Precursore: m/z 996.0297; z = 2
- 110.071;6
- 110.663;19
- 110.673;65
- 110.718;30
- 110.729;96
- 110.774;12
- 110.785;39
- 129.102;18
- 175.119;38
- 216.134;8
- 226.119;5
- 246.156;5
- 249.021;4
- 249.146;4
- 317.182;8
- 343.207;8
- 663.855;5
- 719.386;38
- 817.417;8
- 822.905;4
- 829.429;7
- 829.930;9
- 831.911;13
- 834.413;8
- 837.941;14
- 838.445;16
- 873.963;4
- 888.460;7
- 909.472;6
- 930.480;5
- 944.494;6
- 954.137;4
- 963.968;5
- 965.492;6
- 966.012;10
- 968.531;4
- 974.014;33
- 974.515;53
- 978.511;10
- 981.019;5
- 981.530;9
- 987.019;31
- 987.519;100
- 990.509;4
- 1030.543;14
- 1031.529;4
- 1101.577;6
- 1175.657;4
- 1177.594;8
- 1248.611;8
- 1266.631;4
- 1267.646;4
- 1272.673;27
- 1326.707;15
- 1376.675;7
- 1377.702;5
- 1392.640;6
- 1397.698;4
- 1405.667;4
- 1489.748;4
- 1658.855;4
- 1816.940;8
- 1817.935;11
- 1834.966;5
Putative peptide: SKTPALQAFGRDMTQLAR [highly likely, 90%]
Molecular formula: C85H143N27O26S
Calculated mass: 1990.0418 Da
Precursor mass error: +1.5 ppm
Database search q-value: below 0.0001
Order taken from the database: S1-K2, P4-G10, M13-L16
Assigned peaks: 175.12 y1, 216.13 b2, 246.16 y2, 317.18 b3, 719.39 y6, 829.43 y15-17(2+), 829.93 y15-17(2+) isotope, 834.41 y7, 837.94 y15(2+), 838.45 y15(2+) isotope, 888.46 y16(2+), 987.02 precursor-18(2+), 987.52 precursor-17(2+), 990.51 y8, 1248.61 y11-17, 1272.67 b12, 1376.68 y12-17, 1489.75 y13-17, 1816.94 b17, 1817.94 b17 isotope

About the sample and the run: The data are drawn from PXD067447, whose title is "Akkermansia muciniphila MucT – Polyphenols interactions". This sample is of Akkermansia muciniphila ATCC BAA-835 origin. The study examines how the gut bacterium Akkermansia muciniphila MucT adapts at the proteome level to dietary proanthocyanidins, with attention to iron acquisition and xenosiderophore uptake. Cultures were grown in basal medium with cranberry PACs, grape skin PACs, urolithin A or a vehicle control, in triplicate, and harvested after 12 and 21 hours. The sample: strain: MucT (ATCC BAA-835); material: cells; medium: basal medium; treatment: vehicle control; time: 21 h. Digested with trypsin. Instrument: Orbitrap Exploris 480 (fragmentation by HCD).